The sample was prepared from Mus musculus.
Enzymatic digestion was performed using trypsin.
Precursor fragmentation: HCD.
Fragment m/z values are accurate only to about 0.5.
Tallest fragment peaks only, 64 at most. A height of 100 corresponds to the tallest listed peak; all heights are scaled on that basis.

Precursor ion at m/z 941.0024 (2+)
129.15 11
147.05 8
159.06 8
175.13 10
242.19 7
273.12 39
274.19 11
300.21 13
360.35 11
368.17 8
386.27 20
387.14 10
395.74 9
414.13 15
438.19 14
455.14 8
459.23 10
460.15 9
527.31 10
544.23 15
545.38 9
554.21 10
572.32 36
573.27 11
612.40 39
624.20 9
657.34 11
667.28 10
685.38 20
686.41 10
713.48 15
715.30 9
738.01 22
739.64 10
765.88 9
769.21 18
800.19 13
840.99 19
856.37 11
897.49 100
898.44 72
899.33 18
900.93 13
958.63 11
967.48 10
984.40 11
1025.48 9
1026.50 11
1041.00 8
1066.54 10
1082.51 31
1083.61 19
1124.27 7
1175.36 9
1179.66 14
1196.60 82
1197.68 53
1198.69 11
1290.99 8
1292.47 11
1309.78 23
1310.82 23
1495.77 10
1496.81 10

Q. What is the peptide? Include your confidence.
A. SGQIWINGQPSTPQLVR, 99%

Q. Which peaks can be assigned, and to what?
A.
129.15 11 unassigned
147.05 8 unassigned
159.06 8 Imm-W
175.13 10 y1
242.19 7 unassigned
273.12 39 b3
274.19 11 y2
300.21 13 unassigned
360.35 11 unassigned
368.17 8 b4-H2O
386.27 20 b4
387.14 10 unassigned
395.74 9 unassigned
414.13 15 unassigned
438.19 14 unassigned
455.14 8 unassigned
459.23 10 unassigned
460.15 9 unassigned
527.31 10 unassigned
544.23 15 a5
545.38 9 unassigned
554.21 10 b5-H2O
572.32 36 b5
573.27 11 b5 isotope
612.40 39 y5
624.20 9 unassigned
657.34 11 a6
667.28 10 b6-H2O
685.38 20 b6
686.41 10 b6 isotope
713.48 15 y6
715.30 9 unassigned
738.01 22 unassigned
739.64 10 unassigned
765.88 9 unassigned
769.21 18 unassigned
800.19 13 unassigned
840.99 19 unassigned
856.37 11 b8
897.49 100 y8
898.44 72 y8 isotope
899.33 18 unassigned
900.93 13 unassigned
958.63 11 unassigned
967.48 10 b9-NH3
984.40 11 b9
1025.48 9 y9
1026.50 11 unassigned
1041.00 8 unassigned
1066.54 10 unassigned
1082.51 31 y10
1083.61 19 y10 isotope
1124.27 7 unassigned
1175.36 9 unassigned
1179.66 14 y11-NH3
1196.60 82 y11
1197.68 53 y11 isotope
1198.69 11 unassigned
1290.99 8 unassigned
1292.47 11 unassigned
1309.78 23 y12
1310.82 23 y12 isotope
1495.77 10 y13
1496.81 10 y13 isotope

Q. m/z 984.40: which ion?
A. For m/z 984.40, the assignment is b9: the first 9 residues (SGQIWINGQ), charge 1+.